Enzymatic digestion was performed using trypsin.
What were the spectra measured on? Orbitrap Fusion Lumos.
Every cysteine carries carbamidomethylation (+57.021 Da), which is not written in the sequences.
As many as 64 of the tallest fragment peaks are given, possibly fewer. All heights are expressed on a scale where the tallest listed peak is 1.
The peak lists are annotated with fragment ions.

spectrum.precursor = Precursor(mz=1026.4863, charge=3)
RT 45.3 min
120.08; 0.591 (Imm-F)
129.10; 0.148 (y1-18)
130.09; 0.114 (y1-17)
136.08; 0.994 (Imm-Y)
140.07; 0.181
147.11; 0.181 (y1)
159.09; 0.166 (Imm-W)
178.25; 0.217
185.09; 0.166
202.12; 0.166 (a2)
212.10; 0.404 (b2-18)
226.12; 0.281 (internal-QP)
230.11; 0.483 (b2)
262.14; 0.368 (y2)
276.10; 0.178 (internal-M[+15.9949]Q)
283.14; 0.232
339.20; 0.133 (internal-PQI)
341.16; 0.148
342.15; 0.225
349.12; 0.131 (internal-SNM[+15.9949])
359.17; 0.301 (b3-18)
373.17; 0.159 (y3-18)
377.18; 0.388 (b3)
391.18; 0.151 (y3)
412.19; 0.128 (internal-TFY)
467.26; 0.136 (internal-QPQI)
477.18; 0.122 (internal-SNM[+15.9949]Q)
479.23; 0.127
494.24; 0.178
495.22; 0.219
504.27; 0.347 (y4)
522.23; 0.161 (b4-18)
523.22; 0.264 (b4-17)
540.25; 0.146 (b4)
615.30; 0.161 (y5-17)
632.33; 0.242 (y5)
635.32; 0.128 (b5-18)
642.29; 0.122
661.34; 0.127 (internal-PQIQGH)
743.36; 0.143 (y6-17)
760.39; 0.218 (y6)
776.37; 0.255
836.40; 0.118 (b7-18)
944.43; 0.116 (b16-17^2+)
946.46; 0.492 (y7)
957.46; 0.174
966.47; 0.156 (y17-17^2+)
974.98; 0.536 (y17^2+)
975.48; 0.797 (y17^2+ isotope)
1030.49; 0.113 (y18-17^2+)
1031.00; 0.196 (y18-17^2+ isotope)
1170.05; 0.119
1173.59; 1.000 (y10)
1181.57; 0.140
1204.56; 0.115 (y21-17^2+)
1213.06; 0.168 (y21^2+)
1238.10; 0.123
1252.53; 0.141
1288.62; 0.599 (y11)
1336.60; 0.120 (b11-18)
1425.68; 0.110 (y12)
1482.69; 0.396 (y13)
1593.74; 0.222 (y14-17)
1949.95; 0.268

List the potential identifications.
QTFYLSNM[+15.9949]QPQIQGHN[+0.9840]GGIWQQLEDK - firm